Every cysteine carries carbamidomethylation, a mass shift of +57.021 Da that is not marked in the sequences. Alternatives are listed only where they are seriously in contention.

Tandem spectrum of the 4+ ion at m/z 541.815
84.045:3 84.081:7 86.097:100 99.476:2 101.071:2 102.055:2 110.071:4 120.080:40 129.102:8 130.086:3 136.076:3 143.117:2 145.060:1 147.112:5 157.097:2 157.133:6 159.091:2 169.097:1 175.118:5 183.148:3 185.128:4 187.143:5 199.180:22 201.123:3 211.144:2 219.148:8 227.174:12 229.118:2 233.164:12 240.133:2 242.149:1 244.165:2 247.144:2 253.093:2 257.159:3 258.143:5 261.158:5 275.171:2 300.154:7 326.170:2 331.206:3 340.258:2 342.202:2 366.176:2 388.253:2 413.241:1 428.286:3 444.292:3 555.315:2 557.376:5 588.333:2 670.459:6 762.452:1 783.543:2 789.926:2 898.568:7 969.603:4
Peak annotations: 84.045 -> Q-NH3 immonium, 84.081 -> K-NH3 immonium, 86.097 -> L/I immonium, 101.071 -> Q immonium, 110.071 -> H immonium, 120.080 -> F immonium, 129.102 -> y1-H2O, 130.086 -> y1-NH3, 145.060 -> int(GS), 147.112 -> y1, 157.097 -> int(VG), 183.148 -> int(PL-CO), 199.180 -> a2, 201.123 -> int(LD-CO), 211.144 -> int(PL), 219.148 -> int(FV-CO), 227.174 -> b2, 229.118 -> int(LD), 233.164 -> int(LF-CO), 242.149 -> int(LQ), 247.144 -> int(FV), 253.093 -> int(DH), 257.159 -> y2-H2O, 258.143 -> y2-NH3, 261.158 -> int(LF), 275.171 -> y2, 326.170 -> int(PLD), 340.258 -> b3, 366.176 -> int(LDH), 388.253 -> y3, 555.315 -> y9^2, 789.926 -> y14^2
Suggested sequence: IILFVGSPLDHLDDKLLQK
Assignment confidence: 0.90
Mods: none
Theoretical neutral mass: 2163.2303 Da
Bond coverage: 7 of 18
Source protein: Regulatory proteasome non-atpase subunit 10 (RPN10, B5Y4Y5)
Position in protein: 107-125
Organism: Phaeodactylum tricornutum
Precursor neutral mass: 2163.231 Da
Order taken from the database: F4-V5, G6-D10, H11-L16
Likely co-fragmented peptide: IADLLLLGVR, charge 2, m/z 541.85; its peaks: 175.118 -> y1, 185.128 -> b2, 300.154 -> b3, 331.206 -> y3, 444.292 -> y4, 557.376 -> y5, 670.459 -> y6, 783.543 -> y7, 898.568 -> y8, 969.603 -> y9

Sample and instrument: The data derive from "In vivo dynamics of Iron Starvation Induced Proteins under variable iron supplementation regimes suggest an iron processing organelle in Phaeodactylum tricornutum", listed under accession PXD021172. The sample was obtained from Phaeodactylum tricornutum. Sample details: material: cells. The digest was prepared with trypsin. Mass spectrometer used: Q Exactive Plus.